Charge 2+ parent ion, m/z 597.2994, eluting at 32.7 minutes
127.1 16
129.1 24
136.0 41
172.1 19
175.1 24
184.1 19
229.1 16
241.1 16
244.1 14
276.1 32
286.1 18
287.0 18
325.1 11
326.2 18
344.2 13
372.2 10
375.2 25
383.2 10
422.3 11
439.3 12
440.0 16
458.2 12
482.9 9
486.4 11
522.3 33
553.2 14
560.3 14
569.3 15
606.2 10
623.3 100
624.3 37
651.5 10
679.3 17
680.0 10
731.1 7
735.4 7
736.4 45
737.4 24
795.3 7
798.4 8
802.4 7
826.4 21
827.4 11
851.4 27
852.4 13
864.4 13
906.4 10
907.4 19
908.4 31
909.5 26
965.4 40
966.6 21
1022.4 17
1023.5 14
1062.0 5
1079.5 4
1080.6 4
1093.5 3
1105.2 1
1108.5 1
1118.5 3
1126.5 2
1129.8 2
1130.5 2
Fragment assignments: y(5) at 623.3; y(6) at 736.4; y(9) at 965.4; y(5)+i at 624.3; y(4) at 522.3; y(2) at 276.1; y(8) at 908.4; y(7) at 851.4; y(3) at 375.2; y(6)+i at 737.4; y(1) at 175.1; y(9)+i at 966.6; b(3) at 172.1; b(5) at 286.1; y(10) at 1022.4; b(4) at 229.1; b(7)-H2O at 440.0; y(10)+i at 1023.5; b(8)-H2O at 553.2; y(7)+i at 852.4; b(7) at 458.2; b(6)-H2O at 325.1; y(11) at 1079.5; y(12)-H2O at 1118.5
Candidate: GGGGGGDITFVTR (firm)
Chemical formula: C50H80N16O18
Calculated monoisotopic mass: 1192.5836 Da
Precursor error: +0.5 ppm
Share of listed intensity explained: 56%
Bond coverage: 11 of 12
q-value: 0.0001
Taxon: Xenopus laevis
Neutral mass: 1192.584 Da

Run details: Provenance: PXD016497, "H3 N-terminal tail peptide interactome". The biological material was derived from Xenopus laevis. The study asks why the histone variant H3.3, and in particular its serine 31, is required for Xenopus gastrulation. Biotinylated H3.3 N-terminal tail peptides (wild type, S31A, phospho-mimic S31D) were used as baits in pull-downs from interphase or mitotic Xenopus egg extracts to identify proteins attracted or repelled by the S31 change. Sample conditions: material: egg extract; extract: biotinylated H3.3 N-terminal tail peptide pull-down, streptavidin beads. Protease: trypsin. How were the spectra acquired? On Orbitrap Fusion, using HCD. Fragment m/z values are accurate only to about 0.5.